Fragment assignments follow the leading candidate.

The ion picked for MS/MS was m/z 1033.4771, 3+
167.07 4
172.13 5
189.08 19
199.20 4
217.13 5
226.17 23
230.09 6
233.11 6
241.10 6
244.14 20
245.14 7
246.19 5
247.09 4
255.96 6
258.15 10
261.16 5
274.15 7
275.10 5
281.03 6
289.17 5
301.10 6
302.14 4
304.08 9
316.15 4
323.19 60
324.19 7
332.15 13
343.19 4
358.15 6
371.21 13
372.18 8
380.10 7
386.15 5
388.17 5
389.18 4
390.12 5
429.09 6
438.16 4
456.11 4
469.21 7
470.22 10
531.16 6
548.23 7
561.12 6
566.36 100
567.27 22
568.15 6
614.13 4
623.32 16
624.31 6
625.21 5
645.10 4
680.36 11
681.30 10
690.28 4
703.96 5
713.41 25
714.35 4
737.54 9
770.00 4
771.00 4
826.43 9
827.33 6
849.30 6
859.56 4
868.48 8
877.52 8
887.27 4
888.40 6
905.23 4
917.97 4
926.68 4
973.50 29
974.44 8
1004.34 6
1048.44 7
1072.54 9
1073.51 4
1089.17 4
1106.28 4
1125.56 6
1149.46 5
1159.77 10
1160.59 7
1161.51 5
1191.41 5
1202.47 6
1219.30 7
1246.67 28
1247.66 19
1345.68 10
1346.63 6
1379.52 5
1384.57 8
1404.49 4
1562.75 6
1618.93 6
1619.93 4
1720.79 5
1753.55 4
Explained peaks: y5 566.36, y8 973.50, y11 1246.67, y6 713.41, y2-H2O 226.17, y5 isotope 567.27, y2 244.14, y11 isotope 1247.66, b3 332.15, b4-H2O 371.21, y10 1159.77, y12 1345.68, b2-NH3 258.15, y7 826.43, a3 304.08, y9 1072.54, b15++ 877.52, y24++ 1384.57, b15-H2O++ 868.48, y8 isotope 974.44, b10 1219.30, y10 isotope 1160.59, y4 469.21, b5 561.12, y12 isotope 1346.63, b10-NH3 1202.47, y7 isotope 827.33, y15 1618.93, b7 849.30, y20++ 1125.56, b11 1379.52, y6 isotope 714.35, y9 isotope 1073.51, b15 1753.55, b9 1106.28, y15 isotope 1619.93
Candidate: NC(cam)GGD(cam)C(cam)KPC(cam)IC(cam)TGSEVSSVFIFPPKPK
How sure: tentative, 55%
Next best: (cam)-NC(cam)GGDC(cam)KPC(cam)IC(cam)TGSEVSSVFIFPPKPK - doubtful, 25%
Localization is not certain.

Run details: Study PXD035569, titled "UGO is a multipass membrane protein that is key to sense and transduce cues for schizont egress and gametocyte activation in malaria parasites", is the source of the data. Sample: Plasmodium berghei ANKA. The study examines how the guanylyl cyclase GCα is regulated in Plasmodium berghei, identifying membrane cofactors UGO and SLF needed for schizont egress and gametocyte stimulation. Co-immunoprecipitations from purified gametocytes were analysed by mass spectrometry to find GCα interaction partners. Recorded for this sample: strain: ANKA; material: purified gametocytes; extract: co-immunoprecipitation, on-bead trypsin digest. The digest was prepared with trypsin. The mass spectrometer used for acquisition was Orbitrap Fusion Lumos. Low-resolution MS/MS; allow 0.5 m/z on fragment masses.